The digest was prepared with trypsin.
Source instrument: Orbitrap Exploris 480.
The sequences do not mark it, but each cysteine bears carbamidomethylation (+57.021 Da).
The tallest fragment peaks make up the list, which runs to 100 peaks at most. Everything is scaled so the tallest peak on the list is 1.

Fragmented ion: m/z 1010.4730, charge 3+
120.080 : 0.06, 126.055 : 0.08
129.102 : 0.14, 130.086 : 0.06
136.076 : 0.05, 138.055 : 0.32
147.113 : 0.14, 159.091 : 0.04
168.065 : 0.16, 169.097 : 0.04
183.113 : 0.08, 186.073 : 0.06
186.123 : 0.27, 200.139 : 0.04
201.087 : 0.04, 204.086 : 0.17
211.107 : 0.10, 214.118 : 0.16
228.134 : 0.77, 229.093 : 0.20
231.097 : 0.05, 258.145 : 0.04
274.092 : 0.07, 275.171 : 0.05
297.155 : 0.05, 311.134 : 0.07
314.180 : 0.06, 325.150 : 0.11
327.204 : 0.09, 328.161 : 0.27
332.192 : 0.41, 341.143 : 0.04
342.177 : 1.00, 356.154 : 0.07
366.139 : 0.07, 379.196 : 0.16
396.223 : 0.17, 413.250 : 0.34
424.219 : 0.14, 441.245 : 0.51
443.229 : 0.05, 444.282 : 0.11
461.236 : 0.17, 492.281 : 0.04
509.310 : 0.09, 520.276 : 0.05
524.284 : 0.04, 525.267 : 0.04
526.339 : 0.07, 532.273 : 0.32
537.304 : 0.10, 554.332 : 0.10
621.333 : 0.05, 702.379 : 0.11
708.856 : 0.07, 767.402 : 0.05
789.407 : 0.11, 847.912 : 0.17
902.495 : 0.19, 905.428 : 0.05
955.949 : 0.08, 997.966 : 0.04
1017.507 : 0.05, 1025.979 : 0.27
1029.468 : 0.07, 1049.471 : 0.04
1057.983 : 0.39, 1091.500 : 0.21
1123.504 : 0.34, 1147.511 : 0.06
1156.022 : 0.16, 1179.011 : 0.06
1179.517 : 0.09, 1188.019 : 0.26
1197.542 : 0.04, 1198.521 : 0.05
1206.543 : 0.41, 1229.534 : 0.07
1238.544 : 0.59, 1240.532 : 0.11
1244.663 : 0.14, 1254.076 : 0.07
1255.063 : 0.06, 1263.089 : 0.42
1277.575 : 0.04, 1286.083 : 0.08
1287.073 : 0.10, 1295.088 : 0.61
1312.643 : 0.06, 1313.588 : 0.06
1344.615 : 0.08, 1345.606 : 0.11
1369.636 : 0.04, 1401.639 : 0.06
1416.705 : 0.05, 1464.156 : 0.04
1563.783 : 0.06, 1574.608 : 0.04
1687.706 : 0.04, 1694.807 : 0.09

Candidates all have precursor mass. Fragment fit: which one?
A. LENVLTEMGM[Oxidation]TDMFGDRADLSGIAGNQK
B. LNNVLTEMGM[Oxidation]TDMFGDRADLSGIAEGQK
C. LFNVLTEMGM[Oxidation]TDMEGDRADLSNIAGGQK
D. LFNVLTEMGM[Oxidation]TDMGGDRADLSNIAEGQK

Which one? B, LNNVLTEMGM[Oxidation]TDMFGDRADLSGIAEGQK. Matched b and y ion counts: 2 for A, 28 for B, 3 for C and 7 for D.

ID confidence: near certain
Labelled peaks:
y1+ +K: 147.11
y2+ +Q: 275.17
y3+ +G: 332.19
y4+ +E: 461.24
y5+ +A: 532.27
y7+ +GI: 702.38
y8+ +S: 789.41
y9+ +L: 902.50
y12+ +RAD: 1244.66
y14+ +GD: 1416.71
y14++: 708.86
y15+ +F: 1563.78
y16+ +M: 1694.81
y16++: 847.91
y17++ +D: 905.43
y18++ +T: 955.95
y19++ +M[Oxidation]: 1029.47
y20++ +G: 1057.98
y21++ +M: 1123.50
y22++ +E: 1188.02
y23++ +T: 1238.54
y24++ +L: 1295.09
y25++ +V: 1344.62
y26++ +N: 1401.64
b2+ +LN: 228.13
b3+ +N: 342.18
b4+ +V: 441.25
b5+ +L: 554.33
y1-H2O+: 129.10
y1-NH3+: 130.09
y2-NH3+: 258.15
y4-H2O+: 443.23
y20-CH4SO++: 1025.98
y20-NH3++: 1049.47
y21-CH4SO++: 1091.50
y22-CH4SO++: 1156.02
y22-H2O++: 1179.01
y22-NH3++: 1179.52
y23-CH4SO++: 1206.54
y23-H2O++: 1229.53
y24-CH4SO++: 1263.09
y24-H2O++: 1286.08
y26-CH4SO++: 1369.64
b2-NH3+: 211.11
b3-NH3+: 325.15
b4-NH3+: 424.22
b5-NH3+: 537.30
a2+: 200.14
a3+: 314.18
a4+: 413.25
int. NV-CO: 186.12
int. AE: 201.09
int. NV: 214.12
int. NN: 229.09
int. TE: 231.10
int. NVL: 327.20
int. NNV: 328.16
imm F: 120.08